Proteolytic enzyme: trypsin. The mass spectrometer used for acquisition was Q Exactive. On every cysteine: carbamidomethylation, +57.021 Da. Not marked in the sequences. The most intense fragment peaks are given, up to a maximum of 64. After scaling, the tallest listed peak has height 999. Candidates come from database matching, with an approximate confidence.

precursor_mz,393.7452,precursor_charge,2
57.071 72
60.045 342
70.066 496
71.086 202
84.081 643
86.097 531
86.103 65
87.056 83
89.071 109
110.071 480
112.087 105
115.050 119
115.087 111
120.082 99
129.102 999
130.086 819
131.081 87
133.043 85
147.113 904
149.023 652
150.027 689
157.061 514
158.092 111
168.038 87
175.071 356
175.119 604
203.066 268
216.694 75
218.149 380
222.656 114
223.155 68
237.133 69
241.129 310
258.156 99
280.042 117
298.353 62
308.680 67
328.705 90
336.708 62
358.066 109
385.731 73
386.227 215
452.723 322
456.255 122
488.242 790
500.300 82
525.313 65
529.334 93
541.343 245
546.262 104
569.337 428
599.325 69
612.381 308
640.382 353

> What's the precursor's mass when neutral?
785.476 Da, the result of (m/z minus 1.00728) times 2.

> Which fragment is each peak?
Imm-P (70.066), Imm-K-NH3 (84.081), Imm-L/I (86.097), Imm-R-NH3 (112.087), y1-H2O+ (129.102), y1-NH3+ (130.086), y1+ (147.113), y2+ (218.149), b2-NH3+ (241.129), b2+ (258.156), b4+ (456.255), y5+ (529.334), a5+ (541.343), b5+ (569.337), a6+ (612.381), b6+ (640.382)

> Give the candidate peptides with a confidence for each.
TRPTLAK
Estimated probability: 0.98

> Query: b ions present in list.
b2, b4, b5 and b6.

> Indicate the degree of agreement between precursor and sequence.
That is an error of -0.1 ppm, since the calculated m/z is 393.7452.